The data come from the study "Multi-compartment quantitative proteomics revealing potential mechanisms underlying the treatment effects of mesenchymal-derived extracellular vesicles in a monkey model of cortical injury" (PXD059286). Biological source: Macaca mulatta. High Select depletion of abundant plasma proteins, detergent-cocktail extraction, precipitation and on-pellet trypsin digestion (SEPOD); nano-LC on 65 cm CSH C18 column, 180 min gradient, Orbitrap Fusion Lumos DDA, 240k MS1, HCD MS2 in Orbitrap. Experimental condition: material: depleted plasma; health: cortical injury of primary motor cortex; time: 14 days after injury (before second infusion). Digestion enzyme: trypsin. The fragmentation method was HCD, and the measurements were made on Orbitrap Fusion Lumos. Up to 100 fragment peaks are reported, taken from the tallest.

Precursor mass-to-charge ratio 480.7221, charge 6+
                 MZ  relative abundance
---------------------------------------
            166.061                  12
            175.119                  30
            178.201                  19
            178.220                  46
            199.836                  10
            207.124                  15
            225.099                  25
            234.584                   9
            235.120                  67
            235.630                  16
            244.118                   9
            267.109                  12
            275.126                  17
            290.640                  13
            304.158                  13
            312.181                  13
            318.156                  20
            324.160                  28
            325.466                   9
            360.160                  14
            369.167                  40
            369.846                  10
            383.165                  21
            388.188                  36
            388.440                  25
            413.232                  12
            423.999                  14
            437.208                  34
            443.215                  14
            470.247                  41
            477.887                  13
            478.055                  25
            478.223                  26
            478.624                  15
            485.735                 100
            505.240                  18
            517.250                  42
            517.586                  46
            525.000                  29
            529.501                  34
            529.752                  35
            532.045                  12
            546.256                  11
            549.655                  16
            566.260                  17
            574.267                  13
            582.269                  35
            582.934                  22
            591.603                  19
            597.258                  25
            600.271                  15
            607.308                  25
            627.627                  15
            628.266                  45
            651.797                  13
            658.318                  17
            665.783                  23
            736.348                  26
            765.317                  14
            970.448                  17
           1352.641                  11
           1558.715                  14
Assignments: 175.119 is y1+, 312.181 is y2+, 413.232 is y3+, 470.247 is y4+, 235.630 is y4++, 607.308 is y5+, 304.158 is y5++, 736.348 is y6+, 437.208 is y7++, 970.448 is y8+, 485.735 is y8++, 324.160 is y8+++, 369.846 is y9+++, 658.318 is y11++, 517.250 is y13+++, 627.627 is y16+++, 225.099 is b2+, 628.266 is b5+, 765.317 is b6+, 383.165 is b6++, 597.258 is b10++, 665.783 is b11++, 591.603 is b15+++, 360.160 is y6-NH3++, 477.887 is parent-NH3^6, 207.124 is int(HP-CO), 235.120 is int(HP), 267.109 is int(HE), 275.126 is int(HH), 443.215 is int(HPHA), 566.260 is int(PHGHH), 478.055 is parent-NH3^6 isotope, 478.223 is parent-NH3^6 2nd isotope, 517.586 is y13+++ isotope
Potential peptides:
1. HSHEHHPHGHHPHAHHPHEHGTHR 99%
Elemental formula: C123H163N53O31 | Intensity explained: 61% | Backbone bonds with an ion: 16 of 23 | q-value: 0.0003 | Neutral mass: 2878.289 Da